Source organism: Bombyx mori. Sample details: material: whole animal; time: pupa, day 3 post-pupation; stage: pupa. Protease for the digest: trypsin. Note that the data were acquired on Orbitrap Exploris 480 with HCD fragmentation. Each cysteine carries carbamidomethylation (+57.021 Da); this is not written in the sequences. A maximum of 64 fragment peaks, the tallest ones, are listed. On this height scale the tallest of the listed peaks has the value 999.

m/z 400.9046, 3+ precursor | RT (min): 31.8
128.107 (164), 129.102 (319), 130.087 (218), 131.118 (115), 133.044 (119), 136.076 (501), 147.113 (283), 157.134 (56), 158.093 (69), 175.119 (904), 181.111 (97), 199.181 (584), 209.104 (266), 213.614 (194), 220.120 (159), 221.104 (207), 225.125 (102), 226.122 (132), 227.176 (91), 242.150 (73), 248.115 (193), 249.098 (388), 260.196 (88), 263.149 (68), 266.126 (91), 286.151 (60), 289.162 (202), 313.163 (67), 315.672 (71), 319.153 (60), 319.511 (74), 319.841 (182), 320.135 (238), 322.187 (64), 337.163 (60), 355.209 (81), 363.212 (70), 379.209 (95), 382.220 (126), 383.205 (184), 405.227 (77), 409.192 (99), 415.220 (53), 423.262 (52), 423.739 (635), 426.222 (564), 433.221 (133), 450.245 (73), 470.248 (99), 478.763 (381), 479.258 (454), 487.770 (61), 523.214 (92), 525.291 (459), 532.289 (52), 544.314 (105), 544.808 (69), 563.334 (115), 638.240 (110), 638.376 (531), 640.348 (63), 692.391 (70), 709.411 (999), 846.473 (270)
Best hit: LLQHALVHNR
Confidence in the match: 99%
Modified residues: none
Elemental formula: C53H89N19O13
Precursor mass error: +2.7 ppm
Explained intensity: 58%
Bonds covered: 9 of 9
Interpreted peaks: {"y_1-NH3": 158.093, "y_1": 175.119, "HA-CO internal": 181.111, "a_2": 199.181, "HA internal": 209.104, "y_3++": 213.614, "b_2": 227.176, "LQ internal": 242.150, "y_4++": 263.149, "QH internal": 266.126, "y_2": 289.162, "HAL internal": 322.187, "QHA internal": 337.163, "y_6++": 355.209, "y_9+++": 363.212, "LQH internal": 379.209, "y_3-NH3": 409.192, "y_7++": 423.739, "y_3": 426.222, "LQHA internal": 450.245, "y_8-NH3++": 479.258, "y_8++": 487.770, "y_4": 525.291, "y_9++": 544.314, "b_5": 563.334, "y_5": 638.376, "y_6-NH3": 692.391, "y_6": 709.411, "y_7": 846.473}